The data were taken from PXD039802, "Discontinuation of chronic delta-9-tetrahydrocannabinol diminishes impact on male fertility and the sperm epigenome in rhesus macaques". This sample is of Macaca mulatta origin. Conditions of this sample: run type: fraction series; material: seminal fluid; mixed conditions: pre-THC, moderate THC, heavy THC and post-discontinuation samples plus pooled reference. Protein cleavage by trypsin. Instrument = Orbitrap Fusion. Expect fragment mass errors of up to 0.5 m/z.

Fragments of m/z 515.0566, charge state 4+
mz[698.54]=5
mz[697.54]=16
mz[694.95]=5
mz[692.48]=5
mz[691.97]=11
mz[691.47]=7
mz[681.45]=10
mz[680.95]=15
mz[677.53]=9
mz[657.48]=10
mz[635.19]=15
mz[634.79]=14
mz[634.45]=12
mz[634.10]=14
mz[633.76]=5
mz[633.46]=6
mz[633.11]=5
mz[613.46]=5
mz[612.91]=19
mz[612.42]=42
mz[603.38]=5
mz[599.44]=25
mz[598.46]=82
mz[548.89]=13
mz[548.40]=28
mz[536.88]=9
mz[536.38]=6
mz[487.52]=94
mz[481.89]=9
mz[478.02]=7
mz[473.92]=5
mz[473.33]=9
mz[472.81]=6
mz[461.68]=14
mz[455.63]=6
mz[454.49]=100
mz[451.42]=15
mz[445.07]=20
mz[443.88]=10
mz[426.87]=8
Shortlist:
  [TMTpro]-K[TMTpro]DNEQHVFK[TMTpro]	99%
Formula: C74[13C]21H152N18[15N]6O25
Intensity explained: 61%
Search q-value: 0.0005
Precursor neutral mass: 2056.197 Da
Residues the ladder does not order: K1-E4
Peak annotations: y1 (451.42) | y2 (598.46) | y3 (697.54) | y5++ (481.89) | b4++ (548.40) | b5++ (612.42) | b6++ (680.95) | b6+++ (454.49) | b7+++ (487.52) | y2 isotope (599.44) | y3 isotope (698.54)